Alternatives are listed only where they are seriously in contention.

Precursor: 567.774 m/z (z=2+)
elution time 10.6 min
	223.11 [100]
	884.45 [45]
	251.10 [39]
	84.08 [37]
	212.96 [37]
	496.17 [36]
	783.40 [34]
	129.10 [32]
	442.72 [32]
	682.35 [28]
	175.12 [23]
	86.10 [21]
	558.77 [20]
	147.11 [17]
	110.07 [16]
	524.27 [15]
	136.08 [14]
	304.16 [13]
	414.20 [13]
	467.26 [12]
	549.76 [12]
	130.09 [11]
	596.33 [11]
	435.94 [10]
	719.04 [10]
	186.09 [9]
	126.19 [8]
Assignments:
* 84.08 = imm. K-NH3
* 136.08 = imm. Y
* 175.12 = y1
* 223.11 = a2
* 251.10 = b2
* 304.16 = y2
* 442.72 = y7^2+
* 558.77 = precursor-H2O^2+
* 682.35 = y5
* 783.40 = y6
* 884.45 = y7
Matches: {"SYTTSYKER": "very strong, 99%"}
Formula: C49H75N13O18 | Cleavages seen: 5 of 8 | Protein match: Neutral amino acid transporter B(0) (SLC1A5, Q95JC7) | Protein's organism: Bos taurus | Measured neutral mass: 1133.533 Da

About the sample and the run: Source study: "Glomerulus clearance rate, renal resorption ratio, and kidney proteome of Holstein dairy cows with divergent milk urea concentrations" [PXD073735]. The sample material stems from Bos taurus. Sample conditions: strain: German Holstein; material: kidney cortex and medulla; medium: total mixed ration, 15% crude protein. The peptides come from proteins digested with trypsin. Acquired on Q Exactive HF.